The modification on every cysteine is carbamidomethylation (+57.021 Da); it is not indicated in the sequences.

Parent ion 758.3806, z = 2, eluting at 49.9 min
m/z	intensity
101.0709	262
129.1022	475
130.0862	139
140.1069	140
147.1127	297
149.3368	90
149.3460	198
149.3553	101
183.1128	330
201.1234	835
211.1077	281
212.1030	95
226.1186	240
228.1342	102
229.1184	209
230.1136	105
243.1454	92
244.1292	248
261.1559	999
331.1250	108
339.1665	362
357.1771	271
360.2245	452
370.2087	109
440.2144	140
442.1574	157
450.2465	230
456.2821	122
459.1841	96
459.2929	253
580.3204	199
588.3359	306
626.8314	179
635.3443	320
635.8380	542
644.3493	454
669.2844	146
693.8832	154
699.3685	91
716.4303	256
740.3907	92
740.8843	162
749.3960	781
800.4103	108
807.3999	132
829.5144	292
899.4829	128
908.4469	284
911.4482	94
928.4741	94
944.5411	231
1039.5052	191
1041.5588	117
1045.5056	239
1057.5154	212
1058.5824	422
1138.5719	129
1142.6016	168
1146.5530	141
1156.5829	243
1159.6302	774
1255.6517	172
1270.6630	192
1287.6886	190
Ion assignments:
| m/z | ion |
|---|---|
| 450.25 | y_3+ +FQR |
| 807.40 | y_6+ +LED |
| 908.45 | y_7+ +T |
| 1045.51 | y_8+ +H |
| 1146.55 | y_9+ +T |
| 370.21 | b_3+ +K(prop)GQ |
| 101.07 | imm(Q) |
Best hit: K(prop)GQTHTLEDFQR
Certainty: 35%
Alternative assignments: none of these - 65%
Precursor neutral mass: 1514.747 Da

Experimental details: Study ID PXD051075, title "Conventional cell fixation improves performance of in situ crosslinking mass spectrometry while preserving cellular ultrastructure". Organisms in this study: Escherichia coli and Homo sapiens. Conditions of this sample: strain: A549; material: cells; treatment: no fixation; dose: 1 mM labeling reagent; time: 30 min labeling; medium: Ham's F-12K with 10% FBS. Peptides were generated by digestion with trypsin. Acquisition details: instrument Orbitrap Eclipse, fragmentation HCD.